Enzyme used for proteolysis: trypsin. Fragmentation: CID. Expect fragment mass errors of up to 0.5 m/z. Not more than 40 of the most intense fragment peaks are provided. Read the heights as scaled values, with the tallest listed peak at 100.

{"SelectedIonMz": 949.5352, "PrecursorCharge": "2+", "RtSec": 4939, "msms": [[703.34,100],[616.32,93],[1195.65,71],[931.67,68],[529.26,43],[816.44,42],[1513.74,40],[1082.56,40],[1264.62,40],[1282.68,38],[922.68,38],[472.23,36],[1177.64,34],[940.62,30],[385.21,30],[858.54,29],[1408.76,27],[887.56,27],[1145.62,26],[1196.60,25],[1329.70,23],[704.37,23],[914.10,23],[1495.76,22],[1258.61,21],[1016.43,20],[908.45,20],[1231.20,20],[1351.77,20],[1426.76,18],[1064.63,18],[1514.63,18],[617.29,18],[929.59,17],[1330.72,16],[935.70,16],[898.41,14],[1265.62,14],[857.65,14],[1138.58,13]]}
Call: LALGTLALEEALSSGSPIR
Conf.: near certain, 99%
Modifications: none
Calculated mass: 1897.0520 Da
Matched intensity: 79%
Order taken from the database: L1-A2, L3-L6, P17-R19
Annotation: y3 = 385.21, y4 = 472.23, y5 = 529.26, y6 = 616.32, y7 = 703.34, y8 = 816.44, y9 = 887.56, y10 = 1016.43, y11 = 1145.62, y12 = 1258.61, y13 = 1329.70, y17++ = 857.65, b11 = 1082.56, b12 = 1195.65, b13 = 1282.68, b15 = 1426.76, b16 = 1513.74, b11-H2O = 1064.63, b12-H2O = 1177.64, b13-H2O = 1264.62, b14-H2O = 1351.77, b15-H2O = 1408.76, b16-H2O = 1495.76, precursor-H2O++ = 940.62, y6 13C = 617.29, y7 13C = 704.37, b12 13C = 1196.60, b13-H2O 13C = 1265.62, y13 13C = 1330.72, b16 13C = 1514.63